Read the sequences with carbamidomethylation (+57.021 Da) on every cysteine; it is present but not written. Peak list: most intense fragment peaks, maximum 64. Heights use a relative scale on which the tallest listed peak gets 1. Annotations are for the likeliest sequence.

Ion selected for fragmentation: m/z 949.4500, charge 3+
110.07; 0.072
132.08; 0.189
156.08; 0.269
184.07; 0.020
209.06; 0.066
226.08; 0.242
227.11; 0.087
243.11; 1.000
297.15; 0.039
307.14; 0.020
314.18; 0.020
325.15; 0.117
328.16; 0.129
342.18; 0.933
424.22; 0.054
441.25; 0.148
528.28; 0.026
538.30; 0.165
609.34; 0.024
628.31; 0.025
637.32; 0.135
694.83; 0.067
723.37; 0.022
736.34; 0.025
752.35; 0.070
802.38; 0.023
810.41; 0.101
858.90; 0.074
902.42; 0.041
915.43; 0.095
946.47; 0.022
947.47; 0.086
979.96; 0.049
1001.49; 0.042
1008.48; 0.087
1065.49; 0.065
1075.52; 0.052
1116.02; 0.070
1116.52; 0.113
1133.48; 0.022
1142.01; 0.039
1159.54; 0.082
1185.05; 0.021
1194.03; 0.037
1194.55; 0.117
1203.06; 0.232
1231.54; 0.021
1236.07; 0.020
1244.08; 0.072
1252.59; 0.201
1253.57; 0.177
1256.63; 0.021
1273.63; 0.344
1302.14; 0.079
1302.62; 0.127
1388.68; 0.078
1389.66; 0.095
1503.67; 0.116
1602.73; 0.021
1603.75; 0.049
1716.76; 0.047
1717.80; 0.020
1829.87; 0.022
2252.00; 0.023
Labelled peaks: 156.08 -> y1 +H | 227.11 -> y2 +A | 328.16 -> y3 +T | 538.30 -> y5 +PI | 609.34 -> y6 +A | 723.37 -> y7 +N | 810.41 -> y8 +S | 947.47 -> y9 +H | 1075.52 -> y11 +GA | 1273.63 -> y13 +PT | 637.32 -> y13++ | 694.83 -> y14++ +D | 1503.67 -> y15 +D | 752.35 -> y15++ | 1602.73 -> y16 +V | 858.90 -> y17++ +N | 1829.87 -> y18 +L | 915.43 -> y18++ | 979.96 -> y19++ +E | 1008.48 -> y20++ +G | 1065.49 -> y21++ +N | 1116.02 -> y22++ +T | 1159.54 -> y23++ +S | 1252.59 -> y25++ +VS | 243.11 -> b2 +NQ | 342.18 -> b3 +V | 441.25 -> b4 +V | 528.28 -> b5 +S | 1203.06 -> b24++ | 628.31 -> y13-H2O++ | 1244.08 -> y25-NH3++ | 226.08 -> b2-NH3 | 325.15 -> b3-NH3 | 424.22 -> b4-NH3 | 1194.03 -> b24-H2O++ | 1194.55 -> b24-NH3++ | 314.18 -> a3 | 110.07 -> imm(H) | 1116.52 -> y22++ isotope
First choice: NQVVSSTNGELNVDDPTGAHSNAPITAH at M+1, probable
Mods: none | Share of listed intensity explained: 81% | Bond coverage: 24 of 27 | Taxon: Homo sapiens | Observed mass: 2845.328 Da (M+1 peak) | Residues the ladder does not order: N1-Q2, P16-T17, G18-A19

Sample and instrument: Sample origin: Homo sapiens. Tandem mass spectra were obtained by HCD.